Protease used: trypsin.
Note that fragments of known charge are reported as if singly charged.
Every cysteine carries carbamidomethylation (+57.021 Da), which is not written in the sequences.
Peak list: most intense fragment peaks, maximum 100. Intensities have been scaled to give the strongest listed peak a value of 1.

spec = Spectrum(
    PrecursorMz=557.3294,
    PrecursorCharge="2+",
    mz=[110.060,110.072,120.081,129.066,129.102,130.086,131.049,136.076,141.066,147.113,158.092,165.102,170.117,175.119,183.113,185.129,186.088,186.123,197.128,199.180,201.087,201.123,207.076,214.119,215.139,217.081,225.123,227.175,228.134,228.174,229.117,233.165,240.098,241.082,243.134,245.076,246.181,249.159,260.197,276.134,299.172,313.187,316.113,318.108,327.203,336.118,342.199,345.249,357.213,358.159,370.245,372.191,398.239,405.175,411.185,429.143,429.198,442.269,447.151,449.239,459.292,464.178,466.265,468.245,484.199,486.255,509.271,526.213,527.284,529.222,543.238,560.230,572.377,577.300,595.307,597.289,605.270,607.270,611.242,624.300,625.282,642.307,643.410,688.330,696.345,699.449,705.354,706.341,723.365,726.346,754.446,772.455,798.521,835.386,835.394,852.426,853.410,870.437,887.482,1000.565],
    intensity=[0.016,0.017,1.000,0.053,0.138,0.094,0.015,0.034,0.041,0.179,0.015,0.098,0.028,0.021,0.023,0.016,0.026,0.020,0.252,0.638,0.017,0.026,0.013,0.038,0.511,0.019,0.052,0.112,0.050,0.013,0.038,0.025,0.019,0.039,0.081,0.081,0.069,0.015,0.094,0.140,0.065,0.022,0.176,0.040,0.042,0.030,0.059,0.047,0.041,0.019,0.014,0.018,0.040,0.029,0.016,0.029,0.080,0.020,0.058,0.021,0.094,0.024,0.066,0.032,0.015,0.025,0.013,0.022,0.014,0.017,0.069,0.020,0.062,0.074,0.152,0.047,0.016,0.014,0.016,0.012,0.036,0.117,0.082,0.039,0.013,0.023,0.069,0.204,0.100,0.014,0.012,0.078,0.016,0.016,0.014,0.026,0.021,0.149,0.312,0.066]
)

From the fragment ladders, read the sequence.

Precursor m/z = 557.3294, charge = 2+, neutral mass = 1112.644 Da.

The y ladder begins at 19.018 (water plus a proton) and is read from the C-terminus:
y1 147.113: +128.095 = K
y2 246.181: +99.068 = V
y3 345.249: +99.068 = V
y4 459.292: +114.043 = N
y5 572.377: +113.085 = L/I
y6 643.410: +71.033 = A
y7 772.455: +129.045 = E
y8 887.482: +115.027 = D
y9 1000.565: +113.083 = L/I
Step from the last y ion to MH+: 113.09 = L/I

Take a proton (1.007) as the start and read the b series from the N-terminus:
b2 227.175: +226.168 = perhaps L/I + L/I
b3 342.199: +115.024 = D

Peptide matched to the spectrum: LLDEALNVVK, computed mass 1112.644 Da. The steps do not tell L from I, so the letters chosen there are not shown by the ladders.

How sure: confident, 99%
Fragment assignments: y1 = 147.11 | y2 = 246.18 | y3 = 345.25 | y4 = 459.29 | y5 = 572.38 | y6 = 643.41 | y7 = 772.46 | y8 = 887.48 | y9 = 1000.57 | b2 = 227.18 | b3 = 342.20 | y1-H2O = 129.10 | y1-NH3 = 130.09 | y4-NH3 = 442.27 | y7-H2O = 754.45 | a2 = 199.18 | internal ALN = 299.17 | internal NVV = 313.19 | internal DEA = 316.11 | internal LNV = 327.20 | internal LDE = 358.16 | internal ALNV = 398.24 | internal LDEA = 429.20